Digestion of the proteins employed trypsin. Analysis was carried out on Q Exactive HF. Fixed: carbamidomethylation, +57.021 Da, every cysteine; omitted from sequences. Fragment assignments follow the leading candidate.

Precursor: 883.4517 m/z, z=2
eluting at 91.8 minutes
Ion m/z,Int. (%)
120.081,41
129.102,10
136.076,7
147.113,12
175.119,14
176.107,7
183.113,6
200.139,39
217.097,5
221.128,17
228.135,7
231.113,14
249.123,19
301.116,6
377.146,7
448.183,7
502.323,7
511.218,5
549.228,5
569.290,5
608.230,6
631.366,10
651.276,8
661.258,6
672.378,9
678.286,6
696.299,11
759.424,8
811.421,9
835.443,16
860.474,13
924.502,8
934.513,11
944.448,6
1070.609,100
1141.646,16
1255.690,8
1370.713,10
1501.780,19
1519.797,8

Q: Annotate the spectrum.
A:
y9: 1070.609
immonium F: 120.081
b2: 249.123
a2: 221.128
y10: 1141.646
b2-H2O: 231.113
y7: 860.474
y1: 147.113
b6: 696.299
y5: 631.366
y12: 1370.713
y1-H2O: 129.102
y11: 1255.690
y6: 759.424
internal FDN: 377.146
y4: 502.323
internal FDNA: 448.183
internal DNA: 301.116
b5-NH3: 608.230
b6-H2O: 678.286
internal PITQE: 569.290
b4: 511.218

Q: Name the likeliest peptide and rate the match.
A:
#1 FTFDNAPITQEELIK, 0.99

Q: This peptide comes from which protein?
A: Collagen alpha-6(VI) chain (COL6A6, A0A2B4SLF6), residues 904 to 918 (other genes whose proteins hold it: 1).